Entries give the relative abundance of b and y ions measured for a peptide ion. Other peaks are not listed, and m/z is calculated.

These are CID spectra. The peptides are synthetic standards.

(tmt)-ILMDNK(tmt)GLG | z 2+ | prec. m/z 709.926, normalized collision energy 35
	302.205 [2] = y(4)++
	343.254 [45] = b(1)
	456.338 [39] = b(2)
	538.802 [3] = y(8)++
	587.379 [51] = b(3)
	603.403 [16] = y(4)
	615.868 [37] = b(7)++
	672.410 [76] = b(8)++
	702.406 [100] = b(4)
	717.446 [85] = y(5)
	816.449 [12] = b(5)
	832.473 [34] = y(6)
	963.513 [34] = y(7)
	1076.597 [61] = y(8)

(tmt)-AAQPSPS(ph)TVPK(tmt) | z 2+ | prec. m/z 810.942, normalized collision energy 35
	301.207 [5] = b(1)
	372.244 [9] = b(2)
	376.276 [12] = y(1)
	473.328 [100] = y(2)
	500.303 [53] = b(3)
	512.768 [2] = y(7)++
	561.294 [1] = y(8)++
	572.397 [6] = y(3)
	597.356 [3] = b(4)
	673.445 [15] = y(4)
	684.388 [25] = b(5)
	781.441 [6] = b(6)
	840.443 [7] = y(5)
	937.496 [7] = y(6)
	948.439 [2] = b(7)
	1024.528 [13] = y(7)
	1049.487 [3] = b(8)
	1121.581 [18] = y(8)
	1148.555 [28] = b(9)
	1245.608 [3] = b(10)
	1320.676 [2] = y(10)

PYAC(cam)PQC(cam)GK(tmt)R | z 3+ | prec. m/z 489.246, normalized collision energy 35
	175.119 [1] = y(1)
	261.123 [7] = b(2)
	332.160 [3] = b(3)
	439.247 [1] = y(5)++
	567.789 [20] = y(7)++
	603.308 [100] = y(8)++
	646.310 [1] = b(9)++
	684.839 [37] = y(9)++

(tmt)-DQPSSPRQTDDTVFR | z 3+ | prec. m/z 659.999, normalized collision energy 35
	322.187 [3] = y(2)
	345.197 [42] = b(1)
	376.682 [1] = y(6)++
	421.256 [3] = y(3)
	473.256 [23] = b(2)
	491.235 [1] = y(8)++
	499.267 [10] = b(7)++
	522.303 [82] = y(4)
	563.296 [4] = b(8)++
	570.308 [2] = b(3)
	613.820 [6] = b(9)++
	617.812 [11] = y(10)++
	637.330 [54] = y(5)
	671.333 [46] = b(10)++
	704.844 [3] = y(12)++
	728.847 [100] = b(11)++
	744.373 [24] = b(5)
	752.357 [7] = y(6)
	753.371 [19] = y(13)++
	779.371 [16] = b(12)++
	817.400 [60] = y(14)++
	828.905 [23] = b(13)++
	853.405 [8] = y(7)
	902.439 [32] = b(14)++
	981.464 [8] = y(8)
	997.526 [4] = b(7)

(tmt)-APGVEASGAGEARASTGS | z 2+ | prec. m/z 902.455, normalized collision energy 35
	301.207 [23] = b(1)
	398.260 [3] = b(2)
	418.199 [2] = y(9)++
	453.717 [2] = y(10)++
	455.282 [6] = b(3)
	482.228 [2] = y(11)++
	525.744 [2] = y(12)++
	554.350 [12] = b(4)
	561.263 [3] = y(13)++
	578.289 [5] = y(6)
	649.326 [50] = y(7)
	675.318 [2] = y(15)++
	683.393 [26] = b(5)
	691.865 [16] = b(13)++
	703.829 [5] = y(16)++
	727.383 [6] = b(14)++
	752.355 [45] = y(17)++
	754.430 [16] = b(6)
	770.899 [33] = b(15)++
	778.369 [15] = y(8)
	821.423 [15] = b(16)++
	835.390 [41] = y(9)
	841.462 [27] = b(7)
	849.934 [100] = b(17)++
	906.428 [3] = y(10)
	963.449 [20] = y(11)
	969.520 [10] = b(9)
	1026.542 [11] = b(10)
	1050.481 [26] = y(12)
	1121.518 [38] = y(13)
	1155.584 [31] = b(11)
	1226.621 [7] = b(12)
	1250.561 [15] = y(14)
	1349.629 [5] = y(15)
	1382.723 [1] = b(13)
	1406.651 [5] = y(16)
	1503.703 [89] = y(17)
	1540.792 [1] = b(15)

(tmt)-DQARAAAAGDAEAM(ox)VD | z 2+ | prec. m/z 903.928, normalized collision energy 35
	345.197 [16] = b(1)
	380.149 [2] = y(3)
	451.186 [3] = y(4)
	473.256 [5] = b(2)
	492.775 [5] = b(8)++
	521.286 [2] = b(9)++
	544.293 [6] = b(3)
	578.799 [99] = b(10)++
	580.228 [6] = y(5)
	614.318 [12] = b(11)++
	651.265 [7] = y(6)
	678.839 [50] = b(12)++
	700.394 [12] = b(4)
	714.357 [54] = b(13)++
	766.292 [2] = y(7)
	771.431 [40] = b(5)
	787.875 [100] = b(14)++
	823.314 [19] = y(8)
	837.409 [89] = b(15)++
	842.468 [29] = b(6)
	894.351 [18] = y(9)
	913.505 [6] = b(7)
	965.388 [3] = y(10)
	984.542 [11] = b(8)
	1041.564 [3] = b(9)
	1107.462 [3] = y(12)
	1156.591 [41] = b(10)
	1227.628 [4] = b(11)
	1263.563 [1] = y(13)
	1334.600 [1] = y(14)
	1356.671 [8] = b(12)
	1427.708 [7] = b(13)
	1462.659 [8] = y(15)

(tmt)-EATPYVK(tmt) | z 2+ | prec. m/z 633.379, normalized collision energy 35
	359.213 [31] = b(1)
	368.234 [1] = y(4)++
	376.276 [42] = y(1)
	418.758 [2] = y(5)++
	430.250 [24] = b(2)
	454.276 [1] = y(6)++
	475.344 [11] = y(2)
	531.298 [69] = b(3)
	628.350 [3] = b(4)
	638.407 [3] = y(3)
	735.460 [100] = y(4)
	791.414 [13] = b(5)
	836.508 [23] = y(5)
	890.482 [19] = b(6)
	907.545 [27] = y(6)

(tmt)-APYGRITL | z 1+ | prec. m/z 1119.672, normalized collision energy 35
	398.260 [2] = b(2)
	502.335 [5] = y(4)
	559.356 [8] = y(5)
	561.323 [14] = b(3)
	618.345 [16] = b(4)
	722.420 [4] = y(6)
	774.446 [100] = b(5)
	819.472 [71] = y(7)
	887.530 [28] = b(6)
	988.578 [86] = b(7)

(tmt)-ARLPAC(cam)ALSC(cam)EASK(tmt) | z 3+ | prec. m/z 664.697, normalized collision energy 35
	229.158 [3] = b(2)++
	232.158 [1] = y(2)++
	285.700 [2] = b(3)++
	301.207 [2] = b(1)
	369.745 [3] = b(5)++
	376.276 [36] = y(1)
	412.213 [7] = y(5)++
	449.760 [24] = b(6)++
	455.729 [2] = y(6)++
	457.308 [4] = b(2)
	463.308 [79] = y(2)
	485.279 [53] = b(7)++
	512.271 [2] = y(7)++
	534.345 [100] = y(3)
	541.821 [59] = b(8)++
	547.789 [3] = y(8)++
	570.393 [10] = b(3)
	585.337 [54] = b(9)++
	627.805 [5] = y(9)++
	665.352 [1] = b(10)++
	667.445 [1] = b(4)
	711.850 [4] = y(11)++
	729.873 [78] = b(11)++
	738.482 [5] = b(5)
	765.392 [75] = b(12)++
	768.392 [3] = y(12)++
	808.908 [18] = b(13)++
	823.418 [41] = y(5)
	846.442 [6] = y(13)++
	898.513 [3] = b(6)
	910.450 [79] = y(6)
	969.550 [13] = b(7)
	1023.534 [9] = y(7)
	1082.634 [19] = b(8)
	1094.571 [4] = y(8)
	1169.666 [9] = b(9)
	1422.692 [1] = y(11)
	1458.740 [2] = b(11)

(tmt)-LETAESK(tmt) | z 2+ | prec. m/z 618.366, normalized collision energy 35
	343.254 [46] = b(1)
	376.276 [49] = y(1)
	447.243 [7] = y(6)++
	463.308 [96] = y(2)
	472.297 [85] = b(2)
	573.345 [53] = b(3)
	592.350 [42] = y(3)
	644.382 [32] = b(4)
	663.387 [44] = y(4)
	764.435 [100] = y(5)
	773.424 [67] = b(5)
	860.456 [23] = b(6)
	893.478 [90] = y(6)

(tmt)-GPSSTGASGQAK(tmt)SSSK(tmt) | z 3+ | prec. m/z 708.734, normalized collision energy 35
	287.192 [22] = b(1)
	376.276 [22] = y(1)
	463.308 [22] = y(2)
	471.276 [11] = b(3)
	497.818 [30] = y(5)++
	533.337 [37] = y(6)++
	550.340 [33] = y(3)
	558.308 [15] = b(4)
	597.366 [15] = y(7)++
	625.877 [26] = y(8)++
	637.372 [89] = y(4)
	659.356 [41] = b(5)
	669.393 [48] = y(9)++
	716.378 [11] = b(6)
	733.422 [37] = y(11)++
	744.415 [78] = b(12)++
	783.946 [15] = y(12)++
	787.415 [44] = b(7)
	827.462 [30] = y(13)++
	831.447 [26] = b(14)++
	870.978 [7] = y(14)++
	874.447 [22] = b(8)
	874.963 [26] = b(15)++
	919.505 [100] = y(15)++
	931.468 [11] = b(9)
	994.630 [19] = y(5)
	1059.527 [19] = b(10)
	1065.667 [11] = y(6)
	1130.564 [11] = b(11)
	1337.779 [4] = y(9)

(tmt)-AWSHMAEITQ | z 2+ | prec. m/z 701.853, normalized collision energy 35
	248.124 [6] = y(2)
	361.208 [1] = y(3)
	415.197 [1] = y(7)++
	421.713 [8] = b(5)++
	457.231 [17] = b(6)++
	487.287 [1] = b(2)
	490.251 [1] = y(4)
	521.753 [100] = b(7)++
	561.288 [1] = y(5)
	574.319 [3] = b(3)
	578.295 [47] = b(8)++
	628.818 [31] = b(9)++
	692.328 [6] = y(6)
	711.378 [6] = b(4)
	842.418 [9] = b(5)
	913.455 [8] = b(6)
	1042.498 [9] = b(7)
	1155.582 [15] = b(8)
	1256.630 [2] = b(9)

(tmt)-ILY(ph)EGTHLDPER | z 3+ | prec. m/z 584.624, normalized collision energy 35
	175.119 [6] = y(1)
	304.162 [1] = y(2)
	315.166 [2] = y(5)++
	343.254 [5] = b(1)
	383.696 [16] = y(6)++
	401.214 [100] = y(3)
	434.220 [3] = y(7)++
	456.338 [5] = b(2)
	462.730 [21] = y(8)++
	516.241 [13] = y(4)
	527.252 [3] = y(9)++
	562.273 [24] = b(7)++
	618.815 [13] = b(8)++
	629.325 [15] = y(5)
	648.766 [1] = y(10)++
	676.328 [93] = b(9)++
	699.368 [3] = b(3)
	705.308 [3] = y(11)++
	724.855 [1] = b(10)++
	766.384 [4] = y(6)
	789.376 [13] = b(11)++
	828.411 [23] = b(4)
	885.432 [4] = b(5)
	924.453 [1] = y(8)
	986.480 [2] = b(6)

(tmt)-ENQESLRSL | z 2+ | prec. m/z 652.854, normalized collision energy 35
	219.134 [6] = y(2)
	288.179 [3] = y(5)++
	359.213 [22] = b(1)
	375.235 [38] = y(3)
	416.730 [2] = y(7)++
	473.256 [17] = b(2)
	488.319 [13] = y(4)
	543.791 [100] = b(7)++
	575.351 [78] = y(5)
	587.307 [79] = b(8)++
	601.314 [23] = b(3)
	704.394 [10] = y(6)
	730.357 [83] = b(4)
	817.389 [39] = b(5)
	832.452 [11] = y(7)
	930.473 [36] = b(6)
	946.495 [38] = y(8)